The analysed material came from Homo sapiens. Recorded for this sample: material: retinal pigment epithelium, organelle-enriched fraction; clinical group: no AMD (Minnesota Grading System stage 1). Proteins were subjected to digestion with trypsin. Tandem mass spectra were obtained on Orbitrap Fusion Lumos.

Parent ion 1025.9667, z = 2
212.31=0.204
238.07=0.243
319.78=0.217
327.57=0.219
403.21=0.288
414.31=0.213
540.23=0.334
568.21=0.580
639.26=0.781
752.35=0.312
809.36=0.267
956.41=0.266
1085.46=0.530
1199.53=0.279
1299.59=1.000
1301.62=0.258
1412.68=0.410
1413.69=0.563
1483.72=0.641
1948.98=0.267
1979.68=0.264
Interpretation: C(+39.99)SLSHAITLEFYQDGNGR
Chance of being right: 35%
Lower-ranked matches: another sequence or form - 65%
Labelled peaks:
212.31=0.204 (?)
238.07=0.243 (?)
319.78=0.217 (?)
327.57=0.219 (?)
403.21=0.288 (y4)
414.31=0.213 (?)
540.23=0.334 (a5)
568.21=0.580 (b5)
639.26=0.781 (b6)
752.35=0.312 (b7)
809.36=0.267 (y7)
956.41=0.266 (y8)
1085.46=0.530 (y9)
1199.53=0.279 (?)
1299.59=1.000 (y11)
1301.62=0.258 (?)
1412.68=0.410 (y12)
1413.69=0.563 (y12 iso1)
1483.72=0.641 (y13)
1948.98=0.267 (?)
1979.68=0.264 (?)